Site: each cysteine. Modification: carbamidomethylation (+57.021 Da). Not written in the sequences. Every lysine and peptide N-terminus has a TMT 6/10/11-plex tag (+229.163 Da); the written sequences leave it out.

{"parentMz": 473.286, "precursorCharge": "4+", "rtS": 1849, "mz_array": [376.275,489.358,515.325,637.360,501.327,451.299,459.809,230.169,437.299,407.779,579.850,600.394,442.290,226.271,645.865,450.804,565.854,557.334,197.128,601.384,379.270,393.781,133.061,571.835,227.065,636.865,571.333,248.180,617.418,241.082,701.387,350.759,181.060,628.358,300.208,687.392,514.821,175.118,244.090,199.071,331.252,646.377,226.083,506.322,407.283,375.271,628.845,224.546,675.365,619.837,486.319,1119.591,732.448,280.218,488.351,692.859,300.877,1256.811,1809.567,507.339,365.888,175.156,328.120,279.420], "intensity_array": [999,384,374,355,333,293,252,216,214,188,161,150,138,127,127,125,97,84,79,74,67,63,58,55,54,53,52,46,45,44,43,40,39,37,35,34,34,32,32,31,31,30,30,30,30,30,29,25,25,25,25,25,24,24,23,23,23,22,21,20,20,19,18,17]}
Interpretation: KLGGSQEDQIK [0.99]
Modifications: only the fixed ones; Molecular formula: C74[13C]12H147N18[15N]3O25; Bond coverage: 9 of 10; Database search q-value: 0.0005; Organism: Homo sapiens; Order not fixed by the main ion series: K1-L2
Peak assignments: 230.169: intact tag, 244.090: int DQ, 350.759: b2²⁺, 376.275: y1, 379.270: b3²⁺, 407.779: b4²⁺, 442.290: b5-H2O²⁺, 451.299: b5²⁺, 489.358: y2, 506.322: b6-H2O²⁺, 515.325: b6²⁺, 571.333: b7-NH3²⁺, 571.835: b7-NH3²⁺ M+1, 579.850: b7²⁺, 600.394: y3-NH3, 617.418: y3, 628.358: b8-H2O²⁺, 628.845: b8-NH3²⁺, 637.360: b8²⁺, 701.387: b9²⁺, 732.448: y4

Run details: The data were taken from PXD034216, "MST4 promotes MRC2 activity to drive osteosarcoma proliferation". organism=Homo sapiens. The study examines how the kinase MST4 drives osteosarcoma cell proliferation. SaOS-2 osteosarcoma cells overexpressing MST4 were compared with empty-vector control cells (three dish replicates each) by TMT-labelled quantitative proteomics, with follow-up PRM validation and siRNA knockdown of candidate proteins. Conditions of this sample: strain: SaOS-2; material: osteosarcoma cells; tmt mix: MST4 overexpression and empty vector control, three replicates each. Digestion of the proteins employed trypsin. Spectra were recorded on Orbitrap Fusion using HCD fragmentation.